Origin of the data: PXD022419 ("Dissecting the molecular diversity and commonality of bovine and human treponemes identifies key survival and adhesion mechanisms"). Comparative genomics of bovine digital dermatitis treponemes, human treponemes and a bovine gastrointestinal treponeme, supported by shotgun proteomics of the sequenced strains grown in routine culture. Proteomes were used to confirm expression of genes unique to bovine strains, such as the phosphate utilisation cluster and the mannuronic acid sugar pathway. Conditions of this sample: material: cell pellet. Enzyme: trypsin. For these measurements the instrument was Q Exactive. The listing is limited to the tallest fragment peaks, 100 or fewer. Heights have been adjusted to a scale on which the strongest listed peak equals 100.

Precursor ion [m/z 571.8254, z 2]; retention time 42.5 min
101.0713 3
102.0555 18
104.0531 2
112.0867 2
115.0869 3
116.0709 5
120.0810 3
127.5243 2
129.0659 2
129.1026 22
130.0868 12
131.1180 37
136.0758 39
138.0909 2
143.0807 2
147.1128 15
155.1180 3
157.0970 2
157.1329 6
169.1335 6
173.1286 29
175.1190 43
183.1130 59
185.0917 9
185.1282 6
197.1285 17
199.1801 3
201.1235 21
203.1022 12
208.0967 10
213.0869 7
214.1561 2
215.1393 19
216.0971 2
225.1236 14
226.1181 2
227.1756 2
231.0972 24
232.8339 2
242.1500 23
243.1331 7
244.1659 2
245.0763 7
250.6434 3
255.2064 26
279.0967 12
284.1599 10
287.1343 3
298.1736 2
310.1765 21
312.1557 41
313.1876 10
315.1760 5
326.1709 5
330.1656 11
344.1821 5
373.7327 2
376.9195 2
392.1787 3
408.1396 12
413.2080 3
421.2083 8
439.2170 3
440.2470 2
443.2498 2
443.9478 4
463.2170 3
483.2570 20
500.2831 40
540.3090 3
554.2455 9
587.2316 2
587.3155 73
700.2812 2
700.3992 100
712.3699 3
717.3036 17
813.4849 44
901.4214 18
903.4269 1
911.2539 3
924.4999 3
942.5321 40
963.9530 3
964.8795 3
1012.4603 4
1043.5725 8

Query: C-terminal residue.
It is arginine (R).

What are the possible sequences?
VTEILSPVER, 99%

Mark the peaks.
175.1190 y1, 500.2831 y4, 587.3155 y5, 700.3992 y6, 813.4849 y7, 942.5321 y8, 1043.5725 y9, 201.1235 b2, 330.1656 b3, 443.2498 b4, 287.1343 y2-NH3, 483.2570 y4-NH3, 183.1130 b2-H2O, 312.1557 b3-H2O, 173.1286 a2, 157.0970 internal SP-CO, 169.1335 internal PV-CO, 185.0917 internal SP, 197.1285 internal PV, 199.1801 internal IL-CO, 203.1022 internal TE-CO, 213.0869 internal TE-H2O, 215.1393 internal EI-CO, 225.1236 internal EI-H2O, 227.1756 internal IL, 231.0972 internal TE, 243.1331 internal EI, 284.1599 internal SPV, 298.1736 internal LSP, 326.1709 internal PVE, 344.1821 internal TEI, 102.0555 E immonium, 112.0867 R-NH3 immonium